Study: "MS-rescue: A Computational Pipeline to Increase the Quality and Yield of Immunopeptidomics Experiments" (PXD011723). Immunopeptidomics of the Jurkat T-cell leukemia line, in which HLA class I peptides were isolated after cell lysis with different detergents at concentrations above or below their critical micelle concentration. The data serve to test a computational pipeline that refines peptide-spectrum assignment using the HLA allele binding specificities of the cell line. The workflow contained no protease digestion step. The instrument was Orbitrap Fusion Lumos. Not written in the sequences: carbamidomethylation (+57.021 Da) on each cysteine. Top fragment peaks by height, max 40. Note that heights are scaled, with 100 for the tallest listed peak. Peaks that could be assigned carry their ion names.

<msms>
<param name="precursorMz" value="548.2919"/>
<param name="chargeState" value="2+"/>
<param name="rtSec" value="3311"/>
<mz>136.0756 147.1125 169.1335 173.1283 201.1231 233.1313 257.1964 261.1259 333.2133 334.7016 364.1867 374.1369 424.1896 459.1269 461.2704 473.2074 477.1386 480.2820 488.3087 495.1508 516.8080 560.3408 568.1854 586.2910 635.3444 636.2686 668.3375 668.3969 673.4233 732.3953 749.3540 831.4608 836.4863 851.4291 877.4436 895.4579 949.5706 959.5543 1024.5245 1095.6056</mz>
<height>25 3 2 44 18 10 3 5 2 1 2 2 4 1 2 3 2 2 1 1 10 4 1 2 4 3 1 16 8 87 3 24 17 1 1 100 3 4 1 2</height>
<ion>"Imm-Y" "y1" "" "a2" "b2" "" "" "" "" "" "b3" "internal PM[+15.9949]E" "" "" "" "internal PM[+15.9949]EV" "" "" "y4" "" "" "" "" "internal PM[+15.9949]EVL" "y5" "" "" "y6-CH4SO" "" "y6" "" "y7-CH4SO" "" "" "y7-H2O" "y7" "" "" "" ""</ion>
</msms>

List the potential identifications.
SIYPM[+15.9949]EVLK
Confidence: 0.99

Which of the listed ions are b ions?
b2 and b3.

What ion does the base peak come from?
Peak at m/z 895.4579, assigned y7: the last 7 residues (YPMEVLK), charge 1+.

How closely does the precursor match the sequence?
The calculated m/z comes out at 548.2914, for an error of +1.0 ppm.

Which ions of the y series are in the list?
y1, y4, y5, y6 and y7.